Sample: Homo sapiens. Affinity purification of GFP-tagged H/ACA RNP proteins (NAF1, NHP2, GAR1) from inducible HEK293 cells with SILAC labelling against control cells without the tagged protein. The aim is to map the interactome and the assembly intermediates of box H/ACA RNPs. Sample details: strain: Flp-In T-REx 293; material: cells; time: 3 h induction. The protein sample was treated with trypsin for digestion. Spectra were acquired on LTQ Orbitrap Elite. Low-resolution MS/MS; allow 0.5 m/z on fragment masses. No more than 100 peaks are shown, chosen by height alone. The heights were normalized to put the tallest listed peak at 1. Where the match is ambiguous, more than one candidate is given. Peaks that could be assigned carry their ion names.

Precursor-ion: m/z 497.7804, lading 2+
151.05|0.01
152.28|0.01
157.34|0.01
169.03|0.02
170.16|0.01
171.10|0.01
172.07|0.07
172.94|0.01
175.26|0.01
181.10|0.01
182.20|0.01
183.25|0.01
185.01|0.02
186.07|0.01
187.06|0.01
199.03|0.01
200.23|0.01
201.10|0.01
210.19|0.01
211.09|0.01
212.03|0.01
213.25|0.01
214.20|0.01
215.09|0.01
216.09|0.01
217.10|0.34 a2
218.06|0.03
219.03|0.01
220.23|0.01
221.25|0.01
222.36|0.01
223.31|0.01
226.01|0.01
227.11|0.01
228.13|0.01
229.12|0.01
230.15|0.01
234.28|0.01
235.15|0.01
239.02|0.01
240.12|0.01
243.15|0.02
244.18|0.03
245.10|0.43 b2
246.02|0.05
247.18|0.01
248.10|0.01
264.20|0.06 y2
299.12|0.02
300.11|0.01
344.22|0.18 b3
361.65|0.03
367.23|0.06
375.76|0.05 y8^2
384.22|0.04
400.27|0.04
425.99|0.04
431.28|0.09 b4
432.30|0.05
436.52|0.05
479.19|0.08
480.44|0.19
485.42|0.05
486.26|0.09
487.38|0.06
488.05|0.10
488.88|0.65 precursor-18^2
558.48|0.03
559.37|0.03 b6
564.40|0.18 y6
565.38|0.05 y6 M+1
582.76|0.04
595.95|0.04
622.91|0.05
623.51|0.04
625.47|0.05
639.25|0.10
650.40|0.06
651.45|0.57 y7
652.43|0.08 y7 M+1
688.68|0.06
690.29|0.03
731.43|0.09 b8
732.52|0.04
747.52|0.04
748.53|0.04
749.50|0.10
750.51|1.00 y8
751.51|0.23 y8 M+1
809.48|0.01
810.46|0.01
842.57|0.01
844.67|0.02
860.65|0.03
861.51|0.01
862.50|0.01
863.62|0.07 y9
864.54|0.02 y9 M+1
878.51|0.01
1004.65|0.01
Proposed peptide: MLVSGAGDIK(+4) - 0.99
Formula: C42H71[2H]4N11O14S
Cleavages seen: 6 of 9